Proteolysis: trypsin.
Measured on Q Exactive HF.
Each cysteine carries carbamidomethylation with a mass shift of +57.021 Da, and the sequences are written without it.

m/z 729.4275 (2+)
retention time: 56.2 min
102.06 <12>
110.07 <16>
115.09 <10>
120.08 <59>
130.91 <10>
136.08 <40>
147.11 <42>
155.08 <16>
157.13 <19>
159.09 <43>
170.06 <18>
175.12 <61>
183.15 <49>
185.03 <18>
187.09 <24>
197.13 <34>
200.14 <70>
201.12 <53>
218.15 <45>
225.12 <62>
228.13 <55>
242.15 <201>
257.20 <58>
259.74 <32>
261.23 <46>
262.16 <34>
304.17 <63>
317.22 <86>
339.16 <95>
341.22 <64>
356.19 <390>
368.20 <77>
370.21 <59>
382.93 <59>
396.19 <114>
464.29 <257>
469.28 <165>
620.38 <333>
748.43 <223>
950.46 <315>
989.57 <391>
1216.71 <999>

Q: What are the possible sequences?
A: LQNLLQQGVFVAK
Certainty: firm, 99%
Other candidates: none

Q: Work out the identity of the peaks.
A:
* 147.11 = y1 +K
* 218.15 = y2 +A
* 317.22 = y3 +V
* 464.29 = y4 +F
* 620.38 = y6 +GV
* 748.43 = y7 +Q
* 989.57 = y9 +LQ
* 1216.71 = y11 +NL
* 242.15 = b2 +LQ
* 356.19 = b3 +N
* 469.28 = b4 +L
* 200.14 = y2-H2O
* 201.12 = y2-NH3
* 225.12 = b2-NH3
* 339.16 = b3-NH3
* 228.13 = internal NL
* 304.17 = internal GVF
* 341.22 = internal NLL
* 120.08 = immonium F

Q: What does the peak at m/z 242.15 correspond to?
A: It is b2 at m/z 242.15: the first 2 residues (LQ), charge 1+.

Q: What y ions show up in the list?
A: y1, y2, y3, y4, y6, y7, y9 and y11.